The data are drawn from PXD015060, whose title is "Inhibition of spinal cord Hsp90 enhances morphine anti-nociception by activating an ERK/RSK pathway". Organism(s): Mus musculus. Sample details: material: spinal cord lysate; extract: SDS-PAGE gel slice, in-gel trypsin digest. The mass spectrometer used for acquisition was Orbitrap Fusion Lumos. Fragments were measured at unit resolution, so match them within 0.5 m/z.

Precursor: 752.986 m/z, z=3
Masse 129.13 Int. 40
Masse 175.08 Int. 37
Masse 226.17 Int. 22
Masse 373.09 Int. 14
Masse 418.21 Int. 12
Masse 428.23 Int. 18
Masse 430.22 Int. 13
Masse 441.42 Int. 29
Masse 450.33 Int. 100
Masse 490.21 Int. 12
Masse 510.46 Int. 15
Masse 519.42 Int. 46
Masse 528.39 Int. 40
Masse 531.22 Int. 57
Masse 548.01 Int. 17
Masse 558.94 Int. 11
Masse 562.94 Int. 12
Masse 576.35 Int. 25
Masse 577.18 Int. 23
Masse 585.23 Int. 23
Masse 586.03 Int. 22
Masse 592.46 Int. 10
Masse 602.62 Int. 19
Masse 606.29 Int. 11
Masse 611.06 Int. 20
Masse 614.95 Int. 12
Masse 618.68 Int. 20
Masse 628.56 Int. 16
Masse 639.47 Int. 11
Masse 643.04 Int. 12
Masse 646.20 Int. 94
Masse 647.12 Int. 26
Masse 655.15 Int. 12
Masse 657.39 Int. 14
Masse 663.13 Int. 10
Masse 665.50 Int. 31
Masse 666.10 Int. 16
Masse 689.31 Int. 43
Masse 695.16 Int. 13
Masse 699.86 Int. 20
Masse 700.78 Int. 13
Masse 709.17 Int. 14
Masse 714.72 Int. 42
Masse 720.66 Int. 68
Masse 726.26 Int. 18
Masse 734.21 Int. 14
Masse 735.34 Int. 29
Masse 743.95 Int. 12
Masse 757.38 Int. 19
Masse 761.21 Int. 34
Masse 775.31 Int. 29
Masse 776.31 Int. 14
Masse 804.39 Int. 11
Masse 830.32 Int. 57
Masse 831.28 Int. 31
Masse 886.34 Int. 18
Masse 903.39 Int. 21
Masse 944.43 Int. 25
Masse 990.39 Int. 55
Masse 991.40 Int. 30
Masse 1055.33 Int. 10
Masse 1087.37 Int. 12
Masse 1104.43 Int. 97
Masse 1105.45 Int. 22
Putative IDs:
- TDRGTDDS[+79.9663]PKNSQEDLQDR [98%]
Molecular formula: C84H138N29O42P
Intensity explained: 51%
Order not shown by the fragments: T1-R3, T5-D7, P9-K10, E14-L16, Q17-D18
Fragment assignments:
175.08	y1
373.09	b3
418.21	y3
430.22	b4
528.39	b10-H3PO4++
531.22	y4 or b5
576.35	y14+++ or b15+++
585.23	b11-H3PO4++
646.20	b6 or y5
665.50	y11++
695.16	b18+++
699.86	y12-H3PO4++
720.66	p-H3PO4+++
761.21	b7
775.31	y6
776.31	y6 isotope
830.32	b8-H3PO4
831.28	b8-H3PO4 isotope
886.34	y7-NH3
903.39	y7
990.39	y8
991.40	y8 isotope
1087.37	y9-NH3
1104.43	y9
1105.45	y9 isotope